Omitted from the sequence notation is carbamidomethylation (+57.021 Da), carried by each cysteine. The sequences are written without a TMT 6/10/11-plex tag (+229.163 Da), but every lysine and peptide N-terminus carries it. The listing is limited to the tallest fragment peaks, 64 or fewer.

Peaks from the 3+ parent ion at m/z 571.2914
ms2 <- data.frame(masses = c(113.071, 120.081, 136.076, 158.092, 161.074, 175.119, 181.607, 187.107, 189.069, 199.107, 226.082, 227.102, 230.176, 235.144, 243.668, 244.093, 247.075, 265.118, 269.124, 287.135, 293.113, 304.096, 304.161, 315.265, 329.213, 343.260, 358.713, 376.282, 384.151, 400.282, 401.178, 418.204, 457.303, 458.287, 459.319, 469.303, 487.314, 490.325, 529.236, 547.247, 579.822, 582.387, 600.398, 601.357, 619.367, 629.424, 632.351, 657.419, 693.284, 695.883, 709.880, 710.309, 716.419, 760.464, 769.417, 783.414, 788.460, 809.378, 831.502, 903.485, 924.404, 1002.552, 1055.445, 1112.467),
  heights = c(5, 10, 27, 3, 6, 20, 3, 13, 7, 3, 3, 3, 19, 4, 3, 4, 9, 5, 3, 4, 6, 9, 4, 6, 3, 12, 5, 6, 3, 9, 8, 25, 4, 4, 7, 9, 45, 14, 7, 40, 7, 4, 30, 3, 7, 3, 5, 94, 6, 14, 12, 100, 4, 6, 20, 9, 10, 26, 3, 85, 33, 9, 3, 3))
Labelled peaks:
  175.12 y1 +R
  304.16 y2 +E
  418.20 y3 +N
  547.25 y4 +E
  710.31 y5 +Y
  809.38 y6 +V
  924.40 y7 +D
  1055.45 y8 +M
  1112.47 y9 +G
  600.40 b4
  657.42 b5 +G
  788.46 b6 +M
  903.49 b7 +D
  1002.55 b8 +V
  158.09 y1-NH3
  287.14 y2-NH3
  401.18 y3-NH3
  529.24 y4-H2O
  693.28 y5-NH3
  161.07 GM-CO internal
  189.07 GM internal
  226.08 EN-H2O internal
  244.09 EN internal
  247.08 MD internal
  265.12 YE-CO internal
  293.11 YE internal
  304.10 GMD internal
  136.08 Y immonium
Rank 1: IGSLGMDVYENER
Confidence: 99%
Mods: only the fixed ones | Matched intensity: 67% | Cleavages seen: 9 of 12 | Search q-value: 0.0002 | Source protein: D-lactate dehydrogenase (ldhA, P52643) | Order taken from the database: I1-L4

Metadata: The sample under study is from Escherichia coli. Recorded for this sample: strain: DH5-alpha; material: cell lysate digest; medium: LB broth. Digestion was done with trypsin. Measured on Orbitrap Fusion (HCD).